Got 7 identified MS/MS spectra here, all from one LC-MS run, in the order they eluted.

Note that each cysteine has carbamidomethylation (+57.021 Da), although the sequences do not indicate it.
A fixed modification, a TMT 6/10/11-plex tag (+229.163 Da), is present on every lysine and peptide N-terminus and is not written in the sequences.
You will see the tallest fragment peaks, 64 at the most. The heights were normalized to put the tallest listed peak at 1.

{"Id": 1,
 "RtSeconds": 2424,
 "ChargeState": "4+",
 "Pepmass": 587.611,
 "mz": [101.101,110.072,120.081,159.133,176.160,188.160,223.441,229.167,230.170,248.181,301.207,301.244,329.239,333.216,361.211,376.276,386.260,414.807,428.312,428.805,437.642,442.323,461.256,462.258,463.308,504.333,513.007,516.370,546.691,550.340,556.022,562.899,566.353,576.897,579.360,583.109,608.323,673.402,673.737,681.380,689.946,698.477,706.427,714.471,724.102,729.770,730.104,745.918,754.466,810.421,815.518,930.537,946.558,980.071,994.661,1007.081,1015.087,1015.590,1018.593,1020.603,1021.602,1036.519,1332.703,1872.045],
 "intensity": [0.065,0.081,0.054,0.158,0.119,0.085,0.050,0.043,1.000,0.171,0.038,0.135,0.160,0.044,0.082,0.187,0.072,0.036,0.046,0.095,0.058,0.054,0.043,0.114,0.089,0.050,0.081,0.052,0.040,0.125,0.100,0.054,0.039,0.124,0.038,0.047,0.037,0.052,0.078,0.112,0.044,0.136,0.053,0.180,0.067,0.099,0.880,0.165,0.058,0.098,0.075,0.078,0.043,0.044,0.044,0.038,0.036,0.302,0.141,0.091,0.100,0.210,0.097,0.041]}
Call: VLGKPKPEEMSSK at M+1 [99%]
Modifications: only the fixed ones | Intensity explained: 39% | Protein: Myosin light chain 4 (Myl4, P09541) | Protein's organism: Mus musculus
Identified fragments: 230.17 [cleaved tag] | 301.24 [a1] | 329.24 [b1] | 376.28 [y1] | 428.81 [b4 2+] | 437.64 [b6 3+] | 442.32 [b2] | 463.31 [y2] | 513.01 [b8 3+] | 550.34 [y3] | 556.02 [b9 3+] | 583.11 [p-NH3 4+] | 673.40 [y12 3+] | 673.74 [y12 3+ isotope] | 681.38 [y4] | 745.92 [y9 2+] | 810.42 [y5] | 1036.52 [y7]

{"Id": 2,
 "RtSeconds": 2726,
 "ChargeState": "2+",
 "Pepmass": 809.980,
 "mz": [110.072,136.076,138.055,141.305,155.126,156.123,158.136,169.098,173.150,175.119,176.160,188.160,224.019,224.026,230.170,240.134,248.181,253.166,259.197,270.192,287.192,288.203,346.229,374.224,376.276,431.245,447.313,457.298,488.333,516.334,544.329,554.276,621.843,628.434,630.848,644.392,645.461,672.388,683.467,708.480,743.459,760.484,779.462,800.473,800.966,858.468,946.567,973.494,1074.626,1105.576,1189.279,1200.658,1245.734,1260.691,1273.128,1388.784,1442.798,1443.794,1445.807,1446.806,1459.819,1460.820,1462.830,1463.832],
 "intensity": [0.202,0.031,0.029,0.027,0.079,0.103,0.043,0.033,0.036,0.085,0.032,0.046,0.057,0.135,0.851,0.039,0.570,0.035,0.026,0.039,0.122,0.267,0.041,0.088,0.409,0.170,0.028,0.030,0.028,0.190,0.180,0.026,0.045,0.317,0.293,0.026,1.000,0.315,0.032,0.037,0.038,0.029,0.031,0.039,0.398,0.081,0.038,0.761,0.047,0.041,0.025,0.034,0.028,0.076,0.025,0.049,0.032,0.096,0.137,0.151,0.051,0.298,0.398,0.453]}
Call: GSGIQWDLRK at M+1 [99%]
Modifications: only the fixed ones | Intensity explained: 55% | Protein: NADH dehydrogenase [ubiquinone] iron-sulfur protein 2, mitochondrial (Ndufs2, Q91WD5) | Protein's organism: Mus musculus
Identified fragments: 230.17 [cleaved tag] | 259.20 [a1] | 270.19 [LR internal] | 287.19 [b1] | 346.23 [a2] | 374.22 [b2] | 376.28 [y1] | 431.25 [b3] | 516.33 [a4] | 544.33 [b4] | 621.84 [b9 2+] | 628.43 [y3-NH3] | 644.39 [a5] | 645.46 [y3] | 672.39 [b5] | 743.46 [y4-NH3] | 760.48 [y4] | 800.47 [p-H2O 2+] | 800.97 [p-NH3 2+] | 858.47 [b6] | 946.57 [y5] | 973.49 [b7] | 1074.63 [y6]

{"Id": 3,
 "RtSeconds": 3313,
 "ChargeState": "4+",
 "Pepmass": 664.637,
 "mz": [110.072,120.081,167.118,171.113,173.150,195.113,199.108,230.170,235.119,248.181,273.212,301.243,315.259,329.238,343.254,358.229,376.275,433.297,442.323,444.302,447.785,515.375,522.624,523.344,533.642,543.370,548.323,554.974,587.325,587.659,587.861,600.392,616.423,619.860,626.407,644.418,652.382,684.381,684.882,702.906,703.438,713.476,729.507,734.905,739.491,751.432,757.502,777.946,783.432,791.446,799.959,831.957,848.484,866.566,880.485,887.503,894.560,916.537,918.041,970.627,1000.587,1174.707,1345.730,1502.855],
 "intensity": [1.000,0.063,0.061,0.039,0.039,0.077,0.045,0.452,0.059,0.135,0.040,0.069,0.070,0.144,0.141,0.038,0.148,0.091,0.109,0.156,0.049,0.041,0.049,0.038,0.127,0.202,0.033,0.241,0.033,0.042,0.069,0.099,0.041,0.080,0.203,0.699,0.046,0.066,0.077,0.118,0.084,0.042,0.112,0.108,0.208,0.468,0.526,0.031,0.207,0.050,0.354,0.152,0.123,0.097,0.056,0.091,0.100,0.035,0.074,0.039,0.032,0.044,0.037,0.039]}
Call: LTVTLHPPPTETTLRPM(+15.99)FK at M+2 [99%]
Modifications: oxidation on M17 | Intensity explained: 83% | Protein: Titin (Ttn, A2ASS6) | Protein's organism: Mus musculus
Identified fragments: 110.07 [H immonium] | 120.08 [F immonium] | 167.12 [PP-CO internal] | 171.11 [PT-CO internal] | 195.11 [PP internal] | 199.11 [PT internal] | 230.17 [cleaved tag] | 235.12 [HP internal] | 315.26 [a1] | 343.25 [b1] | 376.28 [y1] | 444.30 [b2] | 447.79 [b6 2+] | 515.38 [a3] | 522.62 [y11 3+] | 523.34 [y2] | 543.37 [b3] | 554.97 [y12 3+] | 587.33 [y13 3+] | 587.66 [y13 3+ isotope] | 587.86 [y8-CH4SO 2+] | 616.42 [a4] | 619.86 [y8 2+] | 626.41 [b4-H2O] | 644.42 [b4] | 652.38 [y9-CH4SO 2+] | 684.38 [y9 2+] | 684.88 [y9 2+ isotope] | 702.91 [y10-CH4SO 2+] | 703.44 [y4-CH4SO] | 729.51 [a5] | 734.91 [y10 2+] | 739.49 [b5-H2O] | 751.43 [y11-CH4SO 2+] | 757.50 [b5] | 783.43 [y11 2+] | 799.96 [y12-CH4SO 2+] | 831.96 [y12 2+] | 848.48 [y13-CH4SO 2+] | 866.57 [a6] | 880.49 [y13 2+] | 894.56 [b6] | 1174.71 [y8-CH4SO]

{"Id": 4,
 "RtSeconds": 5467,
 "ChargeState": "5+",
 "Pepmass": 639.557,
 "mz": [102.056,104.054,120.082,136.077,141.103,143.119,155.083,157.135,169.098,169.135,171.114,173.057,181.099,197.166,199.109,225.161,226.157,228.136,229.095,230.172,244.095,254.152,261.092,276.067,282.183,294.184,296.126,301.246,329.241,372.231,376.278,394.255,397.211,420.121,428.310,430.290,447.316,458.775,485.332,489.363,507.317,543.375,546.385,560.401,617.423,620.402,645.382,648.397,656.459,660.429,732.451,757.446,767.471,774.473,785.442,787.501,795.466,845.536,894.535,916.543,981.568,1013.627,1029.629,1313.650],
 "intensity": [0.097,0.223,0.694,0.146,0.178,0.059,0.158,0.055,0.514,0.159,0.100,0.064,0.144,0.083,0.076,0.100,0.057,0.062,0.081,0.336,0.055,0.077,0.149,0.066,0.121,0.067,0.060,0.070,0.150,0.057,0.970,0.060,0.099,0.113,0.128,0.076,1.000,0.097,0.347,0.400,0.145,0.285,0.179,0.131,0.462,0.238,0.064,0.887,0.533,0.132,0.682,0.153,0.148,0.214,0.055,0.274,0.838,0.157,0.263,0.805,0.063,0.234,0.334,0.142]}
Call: VVGYFVSGCDPTIMGIGPVPAIN(+0.98)GALK at M+2 [90%]
Modifications: deamidation on N23 | Intensity explained: 67% | Protein: 3-ketoacyl-CoA thiolase, mitochondrial (Acaa2, Q8BWT1) | Protein's organism: Mus musculus
Identified fragments: 104.05 [M immonium] | 120.08 [F immonium] | 136.08 [Y immonium] | 141.10 [PA-CO internal] | 143.12 [GI-CO internal] | 155.08 [GP internal] | 169.10 [PA internal] | 171.11 [GI internal] | 173.06 [N(+0.98)G internal] | 181.10 [PT-H2O internal] | 199.11 [PT internal] | 228.14 [GIG internal] | 230.17 [cleaved tag] | 244.10 [N(+0.98)GA internal] | 254.15 [GPV internal] | 276.07 [CD internal] | 282.18 [PAI internal] | 294.18 [PVP internal] | 301.25 [a1] | 329.24 [b1] | 376.28 [y1] | 397.21 [PAIN(+0.98) internal] | 420.12 [SGCD internal] | 428.31 [b2] | 485.33 [b3] | 489.36 [y2] | 507.32 [y8 2+] | 543.38 [y3-NH3] | 560.40 [y3] | 617.42 [y4] | 620.40 [a4] | 648.40 [b4] | 732.45 [y5] | 767.47 [a5] | 795.47 [b5] | 845.54 [y6] | 894.54 [b6] | 981.57 [b7] | 1013.63 [y8] | 1313.65 [b10]

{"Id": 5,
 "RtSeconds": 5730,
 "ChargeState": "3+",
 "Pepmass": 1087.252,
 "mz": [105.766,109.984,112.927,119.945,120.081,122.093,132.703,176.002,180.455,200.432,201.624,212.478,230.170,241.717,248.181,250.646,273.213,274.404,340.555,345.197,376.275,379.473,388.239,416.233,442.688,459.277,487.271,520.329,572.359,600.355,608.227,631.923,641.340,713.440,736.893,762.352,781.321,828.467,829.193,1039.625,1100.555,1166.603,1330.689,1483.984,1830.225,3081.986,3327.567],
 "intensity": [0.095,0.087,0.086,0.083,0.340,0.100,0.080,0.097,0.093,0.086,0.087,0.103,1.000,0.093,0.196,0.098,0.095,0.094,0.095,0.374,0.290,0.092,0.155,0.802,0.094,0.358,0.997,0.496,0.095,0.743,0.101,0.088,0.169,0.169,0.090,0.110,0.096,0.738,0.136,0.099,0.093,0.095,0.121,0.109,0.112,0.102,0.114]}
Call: DAAIIDVTSSFTSLVLDNVNRYDSGK at M+1 [90%]
Modifications: only the fixed ones | Intensity explained: 68%
Identified fragments: 120.08 [F immonium] | 230.17 [cleaved tag] | 345.20 [b1] | 376.28 [y1] | 388.24 [a2] | 416.23 [b2] | 459.28 [a3] | 487.27 [b3] | 520.33 [y3] | 572.36 [a4] | 600.36 [b4] | 641.34 [y9 2+] | 713.44 [b5] | 828.47 [b6] | 1166.60 [y19 2+]

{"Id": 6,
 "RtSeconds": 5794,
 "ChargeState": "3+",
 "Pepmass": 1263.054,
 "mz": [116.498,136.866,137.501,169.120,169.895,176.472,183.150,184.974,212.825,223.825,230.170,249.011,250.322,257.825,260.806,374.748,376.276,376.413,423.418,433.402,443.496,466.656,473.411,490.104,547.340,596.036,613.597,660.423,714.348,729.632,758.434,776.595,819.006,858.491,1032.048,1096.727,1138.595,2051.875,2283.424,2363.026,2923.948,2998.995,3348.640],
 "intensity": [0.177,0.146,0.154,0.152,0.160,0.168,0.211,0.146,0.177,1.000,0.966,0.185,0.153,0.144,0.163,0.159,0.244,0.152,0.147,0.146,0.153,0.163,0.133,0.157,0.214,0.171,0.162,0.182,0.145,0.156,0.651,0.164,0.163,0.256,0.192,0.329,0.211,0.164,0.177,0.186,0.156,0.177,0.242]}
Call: LLESKEELDSLMTDETIANVPILILGNK at M+1 [85%]
Modifications: only the fixed ones | Intensity explained: 34% | Protein: Small COPII coat GTPase SAR1B (Sar1b, Q9CQC9) | Protein's organism: Mus musculus
Identified fragments: 230.17 [cleaved tag] | 376.28 [y1] | 547.34 [y3] | 660.42 [y4] | 758.43 [b9 2+] | 858.49 [b11 2+] | 1032.05 [b14 2+] | 1096.73 [y8] | 1138.60 [b16-NH3 2+]

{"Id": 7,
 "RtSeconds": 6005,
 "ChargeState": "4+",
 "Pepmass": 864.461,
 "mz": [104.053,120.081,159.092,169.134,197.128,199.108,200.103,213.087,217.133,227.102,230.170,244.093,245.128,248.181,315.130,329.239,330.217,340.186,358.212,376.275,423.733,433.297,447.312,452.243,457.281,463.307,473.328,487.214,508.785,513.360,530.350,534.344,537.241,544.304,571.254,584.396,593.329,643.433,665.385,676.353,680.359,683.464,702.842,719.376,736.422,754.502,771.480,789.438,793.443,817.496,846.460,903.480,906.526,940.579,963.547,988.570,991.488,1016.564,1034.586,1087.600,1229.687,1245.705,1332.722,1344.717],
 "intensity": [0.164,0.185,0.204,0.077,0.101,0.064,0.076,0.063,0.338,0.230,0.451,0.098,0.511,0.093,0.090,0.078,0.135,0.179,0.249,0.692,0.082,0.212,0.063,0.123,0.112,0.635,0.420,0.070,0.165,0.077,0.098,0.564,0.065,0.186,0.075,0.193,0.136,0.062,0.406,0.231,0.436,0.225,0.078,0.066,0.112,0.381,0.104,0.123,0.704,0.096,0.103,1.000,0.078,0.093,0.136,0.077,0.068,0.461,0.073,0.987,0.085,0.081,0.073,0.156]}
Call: VSMELGGLAPFIVFDSANVDQAVAGAMASK at M+1 [95%]
Modifications: only the fixed ones | Intensity explained: 66% | Protein: Succinate-semialdehyde dehydrogenase, mitochondrial (Aldh5a1, Q8BWF0) | Protein's organism: Mus musculus
Identified fragments: 104.05 [M immonium] | 120.08 [F immonium] | 200.10 [QA internal] | 217.13 [PF-CO internal] | 230.17 [cleaved tag] | 244.09 [DQ internal] | 245.13 [PF internal] | 315.13 [DQA internal] | 329.24 [b1] | 358.21 [PFI internal] | 376.28 [y1] | 457.28 [PFIV internal] | 463.31 [y2] | 534.34 [y3] | 665.39 [y4] | 676.35 [b4] | 680.36 [y12-NH3 2+] | 719.38 [PFIVFD internal] | 736.42 [y5] | 789.44 [b5] | 793.44 [y6] | 846.46 [b6] | 903.48 [b7] | 963.55 [y8] | 988.57 [a8] | 1016.56 [b8] | 1034.59 [y9] | 1087.60 [b9]

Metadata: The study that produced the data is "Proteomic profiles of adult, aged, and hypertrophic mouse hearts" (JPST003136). The sample comes from Mus musculus. Recorded for this sample: strain: C57BL/6J; material: heart left ventricle. Peptides were generated by digestion with trypsin. The measurements used Q Exactive as the mass spectrometer and HCD for fragmentation.